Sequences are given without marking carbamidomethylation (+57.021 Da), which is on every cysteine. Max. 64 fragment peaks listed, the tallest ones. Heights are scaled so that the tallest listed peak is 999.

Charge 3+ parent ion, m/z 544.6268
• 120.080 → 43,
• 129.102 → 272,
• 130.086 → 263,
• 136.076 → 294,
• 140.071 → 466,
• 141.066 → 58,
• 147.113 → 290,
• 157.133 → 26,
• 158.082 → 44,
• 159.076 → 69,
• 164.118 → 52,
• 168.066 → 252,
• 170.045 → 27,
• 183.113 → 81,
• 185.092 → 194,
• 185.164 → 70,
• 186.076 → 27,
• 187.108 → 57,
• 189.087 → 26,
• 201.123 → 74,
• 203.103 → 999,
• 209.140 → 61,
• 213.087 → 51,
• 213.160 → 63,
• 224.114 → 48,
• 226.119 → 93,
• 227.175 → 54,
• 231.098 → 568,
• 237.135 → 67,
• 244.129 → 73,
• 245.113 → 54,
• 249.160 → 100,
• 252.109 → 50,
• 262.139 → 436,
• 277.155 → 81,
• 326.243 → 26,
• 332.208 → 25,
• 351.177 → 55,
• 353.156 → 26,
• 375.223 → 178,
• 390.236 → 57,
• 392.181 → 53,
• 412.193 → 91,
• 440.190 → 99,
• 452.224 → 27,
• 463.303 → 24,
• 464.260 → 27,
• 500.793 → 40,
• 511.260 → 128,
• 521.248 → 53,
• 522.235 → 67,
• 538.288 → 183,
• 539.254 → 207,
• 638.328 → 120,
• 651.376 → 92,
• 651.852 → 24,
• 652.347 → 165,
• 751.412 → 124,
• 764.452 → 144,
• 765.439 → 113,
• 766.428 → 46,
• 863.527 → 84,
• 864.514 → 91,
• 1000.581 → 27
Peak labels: 129.102: y(1)-H2O; 130.086: y(1)-NH3; 136.076: imm. Y; 147.113: y(1); 185.164: int. VL-CO; 187.108: int. VS; 189.087: int. ST; 203.103: a(2); 209.140: int. HV-CO; 213.087: b(2)-H2O; 213.160: int. VL; 224.114: int. NH-CO; 227.175: int. LI; 231.098: b(2); 237.135: int. HV; 244.129: y(2)-H2O; 245.113: y(2)-NH3; 249.160: int. IY-CO; 252.109: int. NH; 262.139: y(2); 277.155: int. IY; 326.243: int. VLI; 351.177: int. NHV; 353.156: int. TNH; 375.223: y(3); 390.236: int. LIY; 392.181: int. YLD; 440.190: int. STNH; 452.224: int. TNHV; 463.303: int. HVLI; 464.260: int. NHVL; 500.793: y(8)^2+; 538.288: y(4); 651.376: y(5); 651.852: y(11)^2+; 764.452: y(6); 863.527: y(7); 1000.581: y(8)
Top candidate: TEVSTNHVLIYLDK (confidence 99%)
Modified residues: none
Formula: C73H118N18O24
Precursor mass error: +1.2 ppm
Observed mass: 1630.859 Da
Stretches of unproven order: T1-E2, S4-N6

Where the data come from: Peptides were produced with trypsin as the protease. Tandem mass spectra were obtained on Q Exactive.